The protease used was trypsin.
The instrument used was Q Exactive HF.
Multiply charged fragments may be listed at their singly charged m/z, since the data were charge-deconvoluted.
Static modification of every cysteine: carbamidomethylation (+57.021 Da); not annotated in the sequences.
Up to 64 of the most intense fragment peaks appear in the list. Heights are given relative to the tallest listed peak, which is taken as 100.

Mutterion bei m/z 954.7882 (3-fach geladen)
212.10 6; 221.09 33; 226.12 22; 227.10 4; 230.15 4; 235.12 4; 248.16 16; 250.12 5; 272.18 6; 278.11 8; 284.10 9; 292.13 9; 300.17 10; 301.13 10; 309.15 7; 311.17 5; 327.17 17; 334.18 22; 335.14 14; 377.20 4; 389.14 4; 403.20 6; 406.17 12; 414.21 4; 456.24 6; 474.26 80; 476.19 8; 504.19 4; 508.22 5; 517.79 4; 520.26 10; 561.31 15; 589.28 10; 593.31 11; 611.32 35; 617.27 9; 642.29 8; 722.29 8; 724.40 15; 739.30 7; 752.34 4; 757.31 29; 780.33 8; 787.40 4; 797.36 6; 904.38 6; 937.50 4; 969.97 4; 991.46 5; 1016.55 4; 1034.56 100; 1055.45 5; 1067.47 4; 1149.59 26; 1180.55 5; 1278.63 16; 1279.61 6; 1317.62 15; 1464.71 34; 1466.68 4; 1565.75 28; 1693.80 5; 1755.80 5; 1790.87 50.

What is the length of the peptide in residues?
24 residues.

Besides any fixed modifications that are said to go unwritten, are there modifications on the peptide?
No reportable modification.

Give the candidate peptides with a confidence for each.
- GYLWNYGAFPQTWEDPNVIHPETK - 99%

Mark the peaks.
212.10 [int(PN)]; 221.09 [b(2)]; 226.12 [int(PQ)]; 227.10 [int(PE)]; 230.15 [y(2)-H2O]; 235.12 [int(HP)]; 248.16 [y(2)]; 250.12 [int(NY-CO)]; 272.18 [int(LW-CO)]; 278.11 [int(NY)]; 292.13 [int(YGA)]; 300.17 [int(LW)]; 301.13 [int(WN)]; 309.15 [int(PQT-H2O)]; 311.17 [int(PNV)]; 327.17 [int(PQT)]; 334.18 [b(3)]; 335.14 [int(NYG)]; 377.20 [y(3)]; 406.17 [int(NYGA)]; 414.21 [int(LWN)]; 456.24 [y(4)-H2O]; 474.26 [y(4)]; 517.79 [y(9)++]; 520.26 [b(4)]; 561.31 [int(PNVIH)]; 593.31 [y(5)-H2O]; 611.32 [y(5)]; 617.27 [b(5)-NH3]; 642.29 [int(PQTWE)]; 724.40 [y(6)]; 757.31 [int(PQTWED)]; 780.33 [b(6)-NH3]; 797.36 [b(6)]; 937.50 [y(8)]; 1016.55 [y(9)-H2O]; 1034.56 [y(9)]; 1055.45 [b(9)-NH3]; 1149.59 [y(10)]; 1278.63 [y(11)]; 1464.71 [y(12)]; 1565.75 [y(13)]; 1693.80 [y(14)]; 1790.87 [y(15)]

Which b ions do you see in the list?
b2, b3, b4 and b6.

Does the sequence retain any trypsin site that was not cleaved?
Missed cleavages: none.

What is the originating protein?
Inorganic pyrophosphatase (BJF96_g1998, A0A2J8CCJ2), residues 91 to 114.